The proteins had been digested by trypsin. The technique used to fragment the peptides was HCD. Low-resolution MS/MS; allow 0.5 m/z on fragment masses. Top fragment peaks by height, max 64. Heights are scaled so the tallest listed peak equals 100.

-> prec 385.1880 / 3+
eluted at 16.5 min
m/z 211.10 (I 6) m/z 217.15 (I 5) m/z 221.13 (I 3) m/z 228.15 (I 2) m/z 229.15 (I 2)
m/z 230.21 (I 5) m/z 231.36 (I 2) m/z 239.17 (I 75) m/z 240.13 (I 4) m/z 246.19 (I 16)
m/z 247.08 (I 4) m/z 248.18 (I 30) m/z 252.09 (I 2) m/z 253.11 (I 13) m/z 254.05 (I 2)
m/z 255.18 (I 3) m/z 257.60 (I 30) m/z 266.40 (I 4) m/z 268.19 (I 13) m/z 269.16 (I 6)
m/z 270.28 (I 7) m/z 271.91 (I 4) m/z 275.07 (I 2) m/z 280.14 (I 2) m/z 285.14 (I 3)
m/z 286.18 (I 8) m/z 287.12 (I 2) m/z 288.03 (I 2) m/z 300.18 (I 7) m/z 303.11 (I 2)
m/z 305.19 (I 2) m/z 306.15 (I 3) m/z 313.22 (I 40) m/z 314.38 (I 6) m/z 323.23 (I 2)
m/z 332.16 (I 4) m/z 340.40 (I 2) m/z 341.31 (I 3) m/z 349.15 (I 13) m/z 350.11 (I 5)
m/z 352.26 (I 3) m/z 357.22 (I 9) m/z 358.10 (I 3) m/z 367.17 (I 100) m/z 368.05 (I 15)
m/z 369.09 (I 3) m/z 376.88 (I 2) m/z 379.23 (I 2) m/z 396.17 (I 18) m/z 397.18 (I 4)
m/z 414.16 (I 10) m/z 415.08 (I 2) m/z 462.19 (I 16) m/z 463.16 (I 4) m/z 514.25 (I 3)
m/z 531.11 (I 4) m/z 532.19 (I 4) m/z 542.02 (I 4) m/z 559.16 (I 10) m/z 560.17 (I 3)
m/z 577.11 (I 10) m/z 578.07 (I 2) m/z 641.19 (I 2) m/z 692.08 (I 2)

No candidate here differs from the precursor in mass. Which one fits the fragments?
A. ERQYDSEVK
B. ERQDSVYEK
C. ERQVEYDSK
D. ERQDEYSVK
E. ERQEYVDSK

Option A. Counting the matched b and y ions gives 7 for A, 5 for B, 5 for C, 5 for D and 5 for E.

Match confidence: 98%
Ion assignments: 246.19 y2 | 268.19 b2-18 | 286.18 b2 | 357.22 y3-18 | 396.17 b3-18 | 414.16 b3 | 415.08 b3 iso1 | 462.19 y4 | 463.16 y4 iso1 | 559.16 b4-18 or y5-18 | 577.11 y5 or b4